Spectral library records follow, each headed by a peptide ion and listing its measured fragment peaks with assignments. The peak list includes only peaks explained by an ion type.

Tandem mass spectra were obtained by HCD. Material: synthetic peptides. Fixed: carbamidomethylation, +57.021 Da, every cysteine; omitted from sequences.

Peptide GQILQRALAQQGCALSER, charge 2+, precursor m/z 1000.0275
101.071 60 imm. Q
112.087 78 imm. R-NH3
158.092 121 a2+
169.061 226 b2-NH3+
175.119 639 y1+
186.087 999 b2+
217.082 89 internal SE
242.150 105 internal QI
257.124 61 internal QQ
289.095 87 internal GCA
299.170 522 b3+
328.162 67 internal AQQ
374.167 107 y3-NH3+
391.194 155 y3+
412.255 74 b4+
487.249 83 y4-NH3+
504.279 94 y4+
540.314 78 b5+
575.310 93 y5+
696.417 188 b6+
730.378 71 y13++
750.428 71 b7-NH3+
767.458 115 b7+
792.366 157 y7+
852.541 121 a8+
863.519 63 b8-NH3+
880.537 137 b8+
903.393 69 y8-NH3+
920.422 83 y8+
923.574 133 a9+
934.545 66 b9-NH3+
951.575 181 b9+
991.516 273 precursor-NH3++
1031.457 60 y9-NH3+
1048.484 182 y9+
1079.630 190 b10+
1119.522 355 y10+
1207.700 124 b11+
1232.602 338 y11+
1303.636 370 y12+
1424.759 62 b13+
1442.728 177 y13-NH3+
1570.757 64 y14-NH3+
1683.842 67 y15-NH3+
1796.954 123 y16-NH3+
1824.939 82 b17+
Confidence: near certain

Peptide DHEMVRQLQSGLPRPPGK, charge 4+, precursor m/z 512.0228
110.071 196 imm. H
129.102 404 y1-H2O+
130.087 163 y1-NH3+
147.113 197 y1+
225.098 141 a2+
253.093 421 b2+
254.162 90 internal PR
326.200 300 y6++
382.135 181 b3+
398.239 106 y4+
448.707 103 b7++
483.266 205 y17++++
483.518 206 y17++++ M+1
505.243 166 b8++
507.522 270 precursor-H2O++++
507.770 349 precursor-NH3++++
569.277 207 b9++
603.789 76 b10-H2O++
612.792 71 b10++
632.298 260 b11-H2O++
634.368 114 y6-NH3+
641.302 250 b11++
651.393 999 y6+
908.526 145 y9+
Confidence: near certain

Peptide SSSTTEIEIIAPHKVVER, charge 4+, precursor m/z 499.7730
110.071 239 imm. H
147.076 170 a2+
169.097 93 internal AP
175.072 146 b2+
175.119 197 y1+
185.128 86 internal IA
199.180 335 internal II-CO
215.139 238 internal EI-CO
227.176 135 internal II
235.120 176 internal PH
243.134 275 internal EI
338.209 89 internal IEI-H2O
356.218 119 internal IEI
384.230 419 y6++
432.756 999 y7++
468.275 631 y8++
502.302 174 y4+
524.819 516 y9++
575.225 170 b6-H2O+
581.359 574 y10++
593.240 108 b6+
630.397 359 y5+
645.880 541 y11++
702.425 175 y12++
767.456 195 y6+
864.506 587 y7+
935.540 259 y8+
1048.627 114 y9+
Confidence: near certain